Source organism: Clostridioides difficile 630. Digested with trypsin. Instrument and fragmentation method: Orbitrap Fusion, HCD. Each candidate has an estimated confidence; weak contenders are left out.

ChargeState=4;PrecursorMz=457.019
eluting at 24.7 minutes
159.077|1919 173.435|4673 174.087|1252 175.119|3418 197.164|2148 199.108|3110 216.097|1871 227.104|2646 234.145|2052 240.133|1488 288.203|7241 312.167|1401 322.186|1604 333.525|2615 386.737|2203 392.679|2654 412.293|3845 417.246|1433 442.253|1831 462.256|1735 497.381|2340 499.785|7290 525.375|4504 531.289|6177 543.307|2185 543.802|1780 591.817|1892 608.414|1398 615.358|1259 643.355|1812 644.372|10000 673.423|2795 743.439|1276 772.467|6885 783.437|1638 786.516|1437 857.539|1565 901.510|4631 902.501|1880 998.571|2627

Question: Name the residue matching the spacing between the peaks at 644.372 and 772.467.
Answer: They sit 128.095 apart, and that matches lysine (K) (residue mass 128.095).

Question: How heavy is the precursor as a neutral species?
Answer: The expression (m/z − 1.00728) × 4 evaluates to 1824.047 Da.

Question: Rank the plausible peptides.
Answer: {"KIIGLTNSPEKLNEIR": 0.99}

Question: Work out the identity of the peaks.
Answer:
m/z 175.119: y1
m/z 199.108: internal PE-CO
m/z 216.097: internal TN
m/z 227.104: internal PE
m/z 288.203: y2
m/z 333.525: y8+++
m/z 386.737: y6++
m/z 412.293: b4
m/z 417.246: y3
m/z 442.253: y7-H2O++
m/z 497.381: a5
m/z 499.785: y8++
m/z 525.375: b5
m/z 531.289: y4
m/z 608.414: b6-H2O
m/z 644.372: y5
m/z 772.467: y6
m/z 783.437: y14-H2O++
m/z 901.510: y7
m/z 998.571: y8

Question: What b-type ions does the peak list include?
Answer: b4 and b5.

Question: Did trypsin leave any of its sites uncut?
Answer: Uncut after K1 and K11; total 2.

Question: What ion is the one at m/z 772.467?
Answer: The signal at m/z 772.467 corresponds to y6, namely the last 6 residues (KLNEIR), charge 1+.